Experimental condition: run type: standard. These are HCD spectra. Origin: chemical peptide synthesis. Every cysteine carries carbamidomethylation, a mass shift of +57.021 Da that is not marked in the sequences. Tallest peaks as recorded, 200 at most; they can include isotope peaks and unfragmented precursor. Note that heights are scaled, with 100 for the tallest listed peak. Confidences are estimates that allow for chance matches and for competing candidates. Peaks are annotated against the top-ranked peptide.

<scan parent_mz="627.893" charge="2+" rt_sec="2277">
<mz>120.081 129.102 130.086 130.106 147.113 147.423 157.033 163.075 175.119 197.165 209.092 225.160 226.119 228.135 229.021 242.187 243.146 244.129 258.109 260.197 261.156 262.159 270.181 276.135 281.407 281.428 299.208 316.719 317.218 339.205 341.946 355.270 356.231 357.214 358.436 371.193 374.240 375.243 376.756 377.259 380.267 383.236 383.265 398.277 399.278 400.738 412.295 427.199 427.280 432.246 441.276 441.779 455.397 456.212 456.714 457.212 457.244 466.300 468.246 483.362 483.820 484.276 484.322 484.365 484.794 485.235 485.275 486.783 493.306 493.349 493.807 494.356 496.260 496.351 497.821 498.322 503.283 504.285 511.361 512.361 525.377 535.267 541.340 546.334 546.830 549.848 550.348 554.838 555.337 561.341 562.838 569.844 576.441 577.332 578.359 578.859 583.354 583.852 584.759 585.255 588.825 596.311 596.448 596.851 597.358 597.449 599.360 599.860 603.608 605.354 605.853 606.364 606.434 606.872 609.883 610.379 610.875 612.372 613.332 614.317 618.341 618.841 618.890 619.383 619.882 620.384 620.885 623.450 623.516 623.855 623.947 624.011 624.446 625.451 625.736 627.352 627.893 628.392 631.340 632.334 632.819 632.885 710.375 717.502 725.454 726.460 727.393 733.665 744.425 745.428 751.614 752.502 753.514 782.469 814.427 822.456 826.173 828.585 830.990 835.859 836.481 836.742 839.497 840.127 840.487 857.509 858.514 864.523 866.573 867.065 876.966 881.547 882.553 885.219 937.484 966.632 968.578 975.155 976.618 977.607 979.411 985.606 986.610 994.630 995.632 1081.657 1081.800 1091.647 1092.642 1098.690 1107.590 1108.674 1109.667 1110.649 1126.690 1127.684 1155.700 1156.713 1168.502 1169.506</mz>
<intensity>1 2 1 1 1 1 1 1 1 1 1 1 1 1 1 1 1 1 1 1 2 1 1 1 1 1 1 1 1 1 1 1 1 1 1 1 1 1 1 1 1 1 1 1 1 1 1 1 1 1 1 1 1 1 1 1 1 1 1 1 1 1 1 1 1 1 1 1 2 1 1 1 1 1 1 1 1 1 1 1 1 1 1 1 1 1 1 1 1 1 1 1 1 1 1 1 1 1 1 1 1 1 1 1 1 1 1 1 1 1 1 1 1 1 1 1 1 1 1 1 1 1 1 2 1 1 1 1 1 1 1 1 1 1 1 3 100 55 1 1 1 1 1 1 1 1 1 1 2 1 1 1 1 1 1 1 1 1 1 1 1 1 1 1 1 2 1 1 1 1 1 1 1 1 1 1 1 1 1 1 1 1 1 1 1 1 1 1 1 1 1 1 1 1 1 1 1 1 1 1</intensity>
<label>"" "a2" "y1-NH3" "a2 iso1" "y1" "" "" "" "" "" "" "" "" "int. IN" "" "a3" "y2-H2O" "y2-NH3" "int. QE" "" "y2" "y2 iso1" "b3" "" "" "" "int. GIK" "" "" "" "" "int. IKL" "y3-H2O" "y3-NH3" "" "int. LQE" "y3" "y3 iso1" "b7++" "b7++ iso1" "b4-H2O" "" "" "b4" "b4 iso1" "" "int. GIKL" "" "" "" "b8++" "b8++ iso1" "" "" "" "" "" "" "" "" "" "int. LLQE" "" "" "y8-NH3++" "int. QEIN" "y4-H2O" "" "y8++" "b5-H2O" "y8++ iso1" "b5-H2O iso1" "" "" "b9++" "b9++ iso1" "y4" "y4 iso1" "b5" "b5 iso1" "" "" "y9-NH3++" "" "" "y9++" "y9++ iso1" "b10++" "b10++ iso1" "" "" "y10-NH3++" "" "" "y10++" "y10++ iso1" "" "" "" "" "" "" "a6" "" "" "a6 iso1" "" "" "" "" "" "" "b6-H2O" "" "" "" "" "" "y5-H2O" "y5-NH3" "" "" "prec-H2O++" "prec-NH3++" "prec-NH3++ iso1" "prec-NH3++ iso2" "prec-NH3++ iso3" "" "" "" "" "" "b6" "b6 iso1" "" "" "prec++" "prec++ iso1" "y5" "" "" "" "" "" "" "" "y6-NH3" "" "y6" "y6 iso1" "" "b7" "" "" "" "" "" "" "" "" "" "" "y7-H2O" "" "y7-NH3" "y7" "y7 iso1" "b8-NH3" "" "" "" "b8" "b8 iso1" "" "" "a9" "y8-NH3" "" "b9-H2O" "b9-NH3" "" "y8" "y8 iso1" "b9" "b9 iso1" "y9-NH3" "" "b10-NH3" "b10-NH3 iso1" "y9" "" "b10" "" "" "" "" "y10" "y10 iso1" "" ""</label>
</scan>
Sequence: VGIKLLQEINK [firm]
Elemental formula: C57H103N15O16
Monoisotopic mass: 1253.7707 Da
Order not shown by the fragments: none